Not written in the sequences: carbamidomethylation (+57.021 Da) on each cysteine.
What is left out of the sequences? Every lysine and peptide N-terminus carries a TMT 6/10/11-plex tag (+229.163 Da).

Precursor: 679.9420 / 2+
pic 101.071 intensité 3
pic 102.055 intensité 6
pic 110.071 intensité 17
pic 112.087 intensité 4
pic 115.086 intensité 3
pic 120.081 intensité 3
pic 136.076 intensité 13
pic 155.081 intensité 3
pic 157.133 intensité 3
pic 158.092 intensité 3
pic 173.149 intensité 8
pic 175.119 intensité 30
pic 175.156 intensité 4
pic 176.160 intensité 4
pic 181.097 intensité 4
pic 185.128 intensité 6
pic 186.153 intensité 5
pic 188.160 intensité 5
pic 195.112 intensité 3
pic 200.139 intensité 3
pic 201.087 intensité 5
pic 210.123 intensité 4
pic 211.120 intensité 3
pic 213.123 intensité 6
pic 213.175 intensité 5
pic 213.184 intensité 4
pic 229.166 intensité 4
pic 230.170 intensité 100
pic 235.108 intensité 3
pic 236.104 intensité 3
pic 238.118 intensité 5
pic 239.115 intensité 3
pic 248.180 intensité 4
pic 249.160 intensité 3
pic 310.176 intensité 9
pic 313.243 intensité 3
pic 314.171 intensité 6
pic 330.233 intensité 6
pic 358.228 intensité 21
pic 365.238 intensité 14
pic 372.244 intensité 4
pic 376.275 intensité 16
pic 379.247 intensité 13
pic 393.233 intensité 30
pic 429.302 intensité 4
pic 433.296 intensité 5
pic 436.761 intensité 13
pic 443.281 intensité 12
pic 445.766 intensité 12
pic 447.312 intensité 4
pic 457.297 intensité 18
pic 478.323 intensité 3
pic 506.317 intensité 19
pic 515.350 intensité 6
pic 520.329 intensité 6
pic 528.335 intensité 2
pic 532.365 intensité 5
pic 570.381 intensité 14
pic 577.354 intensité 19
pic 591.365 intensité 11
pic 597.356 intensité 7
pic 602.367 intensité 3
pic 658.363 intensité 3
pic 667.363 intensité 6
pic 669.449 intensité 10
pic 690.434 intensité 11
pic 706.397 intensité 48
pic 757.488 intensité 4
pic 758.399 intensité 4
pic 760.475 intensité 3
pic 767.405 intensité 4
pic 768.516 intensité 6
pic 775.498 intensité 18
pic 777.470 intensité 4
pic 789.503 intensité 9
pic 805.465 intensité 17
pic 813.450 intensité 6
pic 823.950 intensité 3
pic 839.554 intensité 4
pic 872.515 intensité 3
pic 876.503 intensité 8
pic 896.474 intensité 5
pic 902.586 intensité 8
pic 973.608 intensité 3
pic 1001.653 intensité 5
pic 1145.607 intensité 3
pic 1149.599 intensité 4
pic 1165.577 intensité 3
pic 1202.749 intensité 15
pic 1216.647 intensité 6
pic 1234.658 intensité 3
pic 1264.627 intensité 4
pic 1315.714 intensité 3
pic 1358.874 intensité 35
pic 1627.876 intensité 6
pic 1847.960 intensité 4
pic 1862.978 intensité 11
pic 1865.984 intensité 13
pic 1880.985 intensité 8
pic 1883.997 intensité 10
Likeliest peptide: QVIVVASGK
How sure: 99%
Lower-ranked matches: none
Precursor error: -0.3 ppm
Share of listed intensity explained: 34%
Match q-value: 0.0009
Protein: Iron-sulfur cluster transfer protein NUBPL (NUBPL, Q8TB37)
Protein positions: 68-76
Taxon: Homo sapiens
Measured neutral mass: 1357.869 Da
Annotated peaks:
| m/z | ion |
|---|---|
| 101.071 | Imm-Q |
| 230.170 | whole tag |
| 330.233 | a1 |
| 358.228 | b1 |
| 376.275 | y1 |
| 429.302 | a2 |
| 433.296 | y2 |
| 443.281 | y7-NH3(2+) |
| 457.297 | b2 |
| 520.329 | y3 |
| 570.381 | b3 |
| 591.365 | y4 |
| 669.449 | b4 |
| 690.434 | y5 |
| 768.516 | b5 |
| 789.503 | y6 |
| 839.554 | b6 |
| 902.586 | y7 |
| 1001.653 | y8 |
| 1358.874 | precursor |

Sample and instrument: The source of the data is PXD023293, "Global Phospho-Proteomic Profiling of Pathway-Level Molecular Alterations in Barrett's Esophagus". Taxon: Homo sapiens. The sample: material: esophageal biopsy; multiplexed: Barrett's esophagus, paired adjacent normal and non-Barrett's control biopsies. The digesting enzyme was trypsin. Source instrument: Q Exactive HF-X. Fragments with a clear isotope pattern were recalculated as singly charged ions.